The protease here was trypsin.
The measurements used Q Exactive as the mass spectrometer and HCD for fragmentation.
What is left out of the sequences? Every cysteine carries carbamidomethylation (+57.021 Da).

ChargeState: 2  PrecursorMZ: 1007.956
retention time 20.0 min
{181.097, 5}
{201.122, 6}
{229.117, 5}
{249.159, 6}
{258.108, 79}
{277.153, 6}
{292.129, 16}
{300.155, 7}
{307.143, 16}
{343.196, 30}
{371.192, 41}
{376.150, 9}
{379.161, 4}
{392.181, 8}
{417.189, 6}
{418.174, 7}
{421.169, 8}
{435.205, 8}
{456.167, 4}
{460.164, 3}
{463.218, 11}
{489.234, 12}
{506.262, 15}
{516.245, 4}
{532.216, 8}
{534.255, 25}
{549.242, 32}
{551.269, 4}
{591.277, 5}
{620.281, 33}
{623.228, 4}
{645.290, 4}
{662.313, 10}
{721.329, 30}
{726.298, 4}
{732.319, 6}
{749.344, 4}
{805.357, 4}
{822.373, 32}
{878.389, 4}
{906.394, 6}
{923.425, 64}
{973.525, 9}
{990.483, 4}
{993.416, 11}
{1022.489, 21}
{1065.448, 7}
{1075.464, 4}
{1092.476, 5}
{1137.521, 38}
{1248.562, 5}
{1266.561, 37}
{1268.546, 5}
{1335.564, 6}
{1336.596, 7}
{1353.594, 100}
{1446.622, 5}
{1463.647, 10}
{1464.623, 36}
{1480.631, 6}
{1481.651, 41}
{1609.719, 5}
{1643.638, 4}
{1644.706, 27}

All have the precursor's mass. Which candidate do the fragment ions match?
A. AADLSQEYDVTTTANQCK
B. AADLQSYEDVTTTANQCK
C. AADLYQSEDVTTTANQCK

Candidate C. Count the b and y ions that match: 15 for A, 17 for B and 21 for C.

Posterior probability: 99%
Ion assignments:
mz,ion
1353.59,y12
258.11,b3
923.43,y8
371.19,b4
1481.65,y13
1137.52,y10
1266.56,y11
1464.62,y13-17
620.28,y5
822.37,y7
549.24,y4
343.20,a4
721.33,y6
1644.71,y14
534.26,b5
1022.49,y9
307.14,y2
292.13,YQ internal
506.26,a5
463.22,ADLY internal
993.42,b9
662.31,b6
1463.65,y13-18
392.18,DLY internal
435.21,y3
532.22,y4-17
418.17,y3-17
300.16,ADL internal
277.15,LY internal
906.39,y8-17
732.32,b7-17
201.12,VT internal
249.16,LY-28 internal
417.19,y3-18
1248.56,y11-18
229.12,DL internal
1092.48,b10
1075.46,b10-17
645.29,b6-17
805.36,y7-17
749.34,b7
379.16,YQS internal
878.39,b8
516.25,b5-18
460.16,QSED internal